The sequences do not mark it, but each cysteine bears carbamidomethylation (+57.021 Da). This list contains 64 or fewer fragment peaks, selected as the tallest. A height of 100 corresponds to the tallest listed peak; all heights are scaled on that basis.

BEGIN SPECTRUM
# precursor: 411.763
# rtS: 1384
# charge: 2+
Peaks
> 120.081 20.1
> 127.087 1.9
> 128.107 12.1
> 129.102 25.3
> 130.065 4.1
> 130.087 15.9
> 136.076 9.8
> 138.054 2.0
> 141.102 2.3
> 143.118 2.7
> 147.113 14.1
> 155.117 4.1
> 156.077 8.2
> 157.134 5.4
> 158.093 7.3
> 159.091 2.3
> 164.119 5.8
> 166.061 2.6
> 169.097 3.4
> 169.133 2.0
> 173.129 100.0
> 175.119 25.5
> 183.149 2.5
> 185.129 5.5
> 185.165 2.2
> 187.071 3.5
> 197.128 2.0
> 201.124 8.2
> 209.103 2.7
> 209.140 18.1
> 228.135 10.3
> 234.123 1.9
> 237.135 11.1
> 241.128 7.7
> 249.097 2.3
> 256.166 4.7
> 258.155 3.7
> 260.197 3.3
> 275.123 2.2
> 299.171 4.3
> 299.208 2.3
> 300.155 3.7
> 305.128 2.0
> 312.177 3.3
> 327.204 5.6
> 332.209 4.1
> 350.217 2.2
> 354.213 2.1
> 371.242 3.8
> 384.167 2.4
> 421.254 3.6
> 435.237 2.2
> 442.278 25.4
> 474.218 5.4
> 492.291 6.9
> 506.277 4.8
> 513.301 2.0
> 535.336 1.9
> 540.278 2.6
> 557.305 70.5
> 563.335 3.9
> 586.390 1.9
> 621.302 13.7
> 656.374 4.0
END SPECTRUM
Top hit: HVLAAAIK (99%)
Mods: none
Theoretical neutral mass: 821.5123 Da
Share of listed intensity explained: 20%
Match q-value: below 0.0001
From protein: Uncharacterized protein (PMI2326, B4F2H4)
Residues: 94-101
Species: Proteus mirabilis
Neutral mass: 821.511 Da
Assigned peaks: 129.102 -> y1-H2O; 209.140 -> a2; 130.087 -> y1-NH3; 147.113 -> y1; 237.135 -> b2; 492.291 -> b5; 332.209 -> b3-H2O; 563.335 -> b6; 421.254 -> b4; 260.197 -> y2; 350.217 -> b3; 535.336 -> a6; 586.390 -> y6

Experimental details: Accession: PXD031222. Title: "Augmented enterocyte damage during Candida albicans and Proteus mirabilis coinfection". The study covers Candida albicans and Proteus mirabilis HI4320. Recorded for this sample: strain: HI4320; medium: KBM cell culture medium; treatment: none (unconditioned medium); time: 5 h. Proteolytic enzyme: trypsin. Instrument | Q Exactive HF.